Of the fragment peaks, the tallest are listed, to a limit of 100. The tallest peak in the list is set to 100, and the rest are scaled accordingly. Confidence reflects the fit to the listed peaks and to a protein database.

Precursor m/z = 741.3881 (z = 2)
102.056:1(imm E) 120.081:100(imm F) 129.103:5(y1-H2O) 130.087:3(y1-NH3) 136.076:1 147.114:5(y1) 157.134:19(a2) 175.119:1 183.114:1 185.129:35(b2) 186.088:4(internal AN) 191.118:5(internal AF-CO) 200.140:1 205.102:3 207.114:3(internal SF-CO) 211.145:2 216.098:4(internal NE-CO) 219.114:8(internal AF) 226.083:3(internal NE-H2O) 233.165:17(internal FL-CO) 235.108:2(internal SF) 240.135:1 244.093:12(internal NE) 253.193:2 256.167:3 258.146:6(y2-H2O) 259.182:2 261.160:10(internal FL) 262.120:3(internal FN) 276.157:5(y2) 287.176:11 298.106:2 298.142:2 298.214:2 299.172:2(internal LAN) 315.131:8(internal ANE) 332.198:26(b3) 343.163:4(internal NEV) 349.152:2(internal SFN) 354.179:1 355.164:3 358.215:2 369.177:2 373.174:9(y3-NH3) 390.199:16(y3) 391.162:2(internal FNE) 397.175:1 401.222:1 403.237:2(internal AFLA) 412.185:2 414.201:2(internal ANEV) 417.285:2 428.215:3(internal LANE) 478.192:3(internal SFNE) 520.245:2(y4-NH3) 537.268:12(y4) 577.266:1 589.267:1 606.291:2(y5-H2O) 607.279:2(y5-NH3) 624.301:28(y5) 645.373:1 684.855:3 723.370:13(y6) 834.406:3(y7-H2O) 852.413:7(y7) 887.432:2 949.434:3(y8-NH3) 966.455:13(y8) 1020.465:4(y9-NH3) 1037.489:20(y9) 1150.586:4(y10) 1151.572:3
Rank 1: LAFLANEVSFNEK - 99%
Modifications: none
Formula: C68H104N16O21
Calculated monoisotopic mass: 1480.7562 Da
Explained intensity: 88%
Backbone bonds with an ion: 11 of 12
Neutral mass: 1480.762 Da
Order not fixed by the main ion series: L1-A2

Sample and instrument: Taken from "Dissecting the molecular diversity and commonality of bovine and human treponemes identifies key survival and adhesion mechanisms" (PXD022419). Sample conditions: material: cell pellet. Proteins were cut into peptides with trypsin. Spectrometer: Q Exactive.